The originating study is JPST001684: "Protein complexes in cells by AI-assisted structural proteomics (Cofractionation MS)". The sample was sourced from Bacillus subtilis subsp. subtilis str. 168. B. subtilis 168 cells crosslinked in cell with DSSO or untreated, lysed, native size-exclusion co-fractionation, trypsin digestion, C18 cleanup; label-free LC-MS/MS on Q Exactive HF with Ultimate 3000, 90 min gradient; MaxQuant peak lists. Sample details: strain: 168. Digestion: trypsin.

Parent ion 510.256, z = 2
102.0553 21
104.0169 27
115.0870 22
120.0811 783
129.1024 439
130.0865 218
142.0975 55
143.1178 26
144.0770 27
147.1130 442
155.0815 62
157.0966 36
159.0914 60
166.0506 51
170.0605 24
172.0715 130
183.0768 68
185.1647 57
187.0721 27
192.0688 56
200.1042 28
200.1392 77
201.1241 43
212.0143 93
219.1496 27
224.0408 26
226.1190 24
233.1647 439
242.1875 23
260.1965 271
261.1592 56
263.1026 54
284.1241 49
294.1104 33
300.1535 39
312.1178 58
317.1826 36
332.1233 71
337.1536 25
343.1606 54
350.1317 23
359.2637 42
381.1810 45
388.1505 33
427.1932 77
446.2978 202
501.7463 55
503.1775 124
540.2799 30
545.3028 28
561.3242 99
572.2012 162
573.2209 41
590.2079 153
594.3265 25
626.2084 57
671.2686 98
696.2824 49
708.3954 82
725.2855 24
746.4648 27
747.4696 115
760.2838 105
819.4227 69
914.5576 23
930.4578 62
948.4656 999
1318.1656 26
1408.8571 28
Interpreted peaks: 147.1130 [y(1)], 260.1965 [y(2)], 359.2637 [y(3)], 446.2978 [y(4)], 561.3242 [y(5)], 708.3954 [y(6)], 948.4656 [y(8)], 183.0768 [b(2)], 312.1178 [b(3)], 129.1024 [y(1)-H2O], 130.0865 [y(1)-NH3], 242.1875 [y(2)-H2O], 819.4227 [y(7)-H2O], 930.4578 [y(8)-H2O], 166.0506 [b(2)-NH3], 294.1104 [b(3)-H2O], 155.0815 [a(2)], 284.1241 [a(3)], 501.7463 [parent-NH3++], 263.1026 [int FD], 332.1233 [int FDS-H2O], 350.1317 [int FDS], 388.1505 [int Q[Ammonia-loss]EF], 503.1775 [int Q[Ammonia-loss]EFD], 102.0553 [immonium E], 120.0811 [immonium F]
Candidate: AQ[Ammonia-loss]EFDSVIK (75%); other (25%)